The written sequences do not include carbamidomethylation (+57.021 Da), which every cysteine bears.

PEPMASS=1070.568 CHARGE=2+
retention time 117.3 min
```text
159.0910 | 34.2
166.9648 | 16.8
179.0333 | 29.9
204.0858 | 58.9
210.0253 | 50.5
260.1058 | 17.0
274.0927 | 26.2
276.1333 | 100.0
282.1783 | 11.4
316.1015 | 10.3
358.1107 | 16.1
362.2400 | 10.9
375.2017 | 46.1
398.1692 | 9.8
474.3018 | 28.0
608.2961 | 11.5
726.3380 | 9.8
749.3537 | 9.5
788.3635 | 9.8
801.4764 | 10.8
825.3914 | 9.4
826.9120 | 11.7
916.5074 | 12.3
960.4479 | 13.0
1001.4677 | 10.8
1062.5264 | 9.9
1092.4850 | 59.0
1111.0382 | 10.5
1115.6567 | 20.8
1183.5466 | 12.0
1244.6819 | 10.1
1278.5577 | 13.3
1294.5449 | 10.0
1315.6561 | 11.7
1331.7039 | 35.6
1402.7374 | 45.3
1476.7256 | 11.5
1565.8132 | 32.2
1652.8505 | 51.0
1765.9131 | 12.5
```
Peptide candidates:
1. FQVISYASQ[Deamidated]AKDIVDIVSR 99%
Modifications: deamidation on Q9
Theoretical neutral mass: 2139.1212 Da
Intensity explained: 46%
Bond coverage: 11 of 18
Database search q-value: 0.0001
From protein: C3/C5 convertase (si:ch1073-280e3.1, A0A1S3NRD5)
Position in protein: 333-351
Organism: Salmo salar
Neutral mass: 2139.121 Da
Order taken from the database: F1-Q2, A10-K11, I13-D15, I16-R19
Explained peaks:
```text
159.0910 | 34.2 (none)
166.9648 | 16.8 (none)
179.0333 | 29.9 (none)
204.0858 | 58.9 (none)
210.0253 | 50.5 (none)
260.1058 | 17.0 (none)
274.0927 | 26.2 (none)
276.1333 | 100.0 (b2)
282.1783 | 11.4 (none)
316.1015 | 10.3 (none)
358.1107 | 16.1 (none)
362.2400 | 10.9 (none)
375.2017 | 46.1 (b3)
398.1692 | 9.8 (none)
474.3018 | 28.0 (y4)
608.2961 | 11.5 (none)
726.3380 | 9.8 (none)
749.3537 | 9.5 (none)
788.3635 | 9.8 (none)
801.4764 | 10.8 (y7)
825.3914 | 9.4 (b15-17^2)
826.9120 | 11.7 (y15^2)
916.5074 | 12.3 (y8)
960.4479 | 13.0 (none)
1001.4677 | 10.8 (none)
1062.5264 | 9.9 (none)
1092.4850 | 59.0 (none)
1111.0382 | 10.5 (none)
1115.6567 | 20.8 (y10)
1183.5466 | 12.0 (none)
1244.6819 | 10.1 (y11)
1278.5577 | 13.3 (none)
1294.5449 | 10.0 (none)
1315.6561 | 11.7 (none)
1331.7039 | 35.6 (y12)
1402.7374 | 45.3 (y13)
1476.7256 | 11.5 (none)
1565.8132 | 32.2 (y14)
1652.8505 | 51.0 (y15)
1765.9131 | 12.5 (y16)
```

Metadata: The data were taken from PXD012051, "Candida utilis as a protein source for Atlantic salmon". Taxonomy: Salmo salar. Conditions of this sample: material: blood plasma. Proteolytic enzyme: trypsin. Spectrometer: Q Exactive.